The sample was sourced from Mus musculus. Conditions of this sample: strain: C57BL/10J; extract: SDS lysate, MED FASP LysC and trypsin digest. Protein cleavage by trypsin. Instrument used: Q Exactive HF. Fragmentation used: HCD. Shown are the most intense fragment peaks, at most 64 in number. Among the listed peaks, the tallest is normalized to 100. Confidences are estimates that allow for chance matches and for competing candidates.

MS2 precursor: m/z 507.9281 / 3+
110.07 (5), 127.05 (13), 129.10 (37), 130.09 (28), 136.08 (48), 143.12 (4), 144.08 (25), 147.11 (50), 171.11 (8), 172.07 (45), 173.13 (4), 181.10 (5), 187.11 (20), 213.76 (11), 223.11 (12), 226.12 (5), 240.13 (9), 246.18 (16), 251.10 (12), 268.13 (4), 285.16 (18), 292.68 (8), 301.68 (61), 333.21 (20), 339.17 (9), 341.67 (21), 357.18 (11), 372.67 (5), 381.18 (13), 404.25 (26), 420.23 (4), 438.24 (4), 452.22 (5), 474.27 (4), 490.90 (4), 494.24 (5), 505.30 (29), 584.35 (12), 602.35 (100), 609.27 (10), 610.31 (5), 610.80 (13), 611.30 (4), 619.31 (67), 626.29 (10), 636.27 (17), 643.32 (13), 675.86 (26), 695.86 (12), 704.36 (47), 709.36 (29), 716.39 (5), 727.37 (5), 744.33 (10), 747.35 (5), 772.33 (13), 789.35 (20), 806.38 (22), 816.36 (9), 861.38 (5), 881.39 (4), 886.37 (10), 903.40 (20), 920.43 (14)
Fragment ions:
y1	147.11
y2	246.18
y3	333.21
y4	404.25
y5	505.30
y6	602.35
y6^2	301.68
y7	716.39
y11^2	619.31
y12^2	675.86
y13^2	704.36
b2	172.07
b3	285.16
b6	643.32
b7	806.38
b8	920.43
y1-18	129.10
y1-17	130.09
y6-18	584.35
y6-18^2	292.68
y11-18^2	610.31
y11-17^2	610.80
b3-17	268.13
b6-17	626.29
b7-17	789.35
b8-17	903.40
a2	144.08
GL-28 internal	143.12
GL internal	171.11
SV internal	187.11
PTAS internal	357.18
imm(Y)	136.08
Top candidate: NGLSRDYNPTASVK - 0.99
Formula: C64H104N20O23; Monoisotopic mass: 1520.7583 Da; Precursor error: +2.7 ppm; Matched intensity: 75%; Cleavages seen: 11 of 13; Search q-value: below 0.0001; Source protein: Hexokinase-1 (Hk1, P17710); Taxon: Mus musculus; Precursor neutral mass: 1520.762 Da; Order not shown by the fragments: S4-D6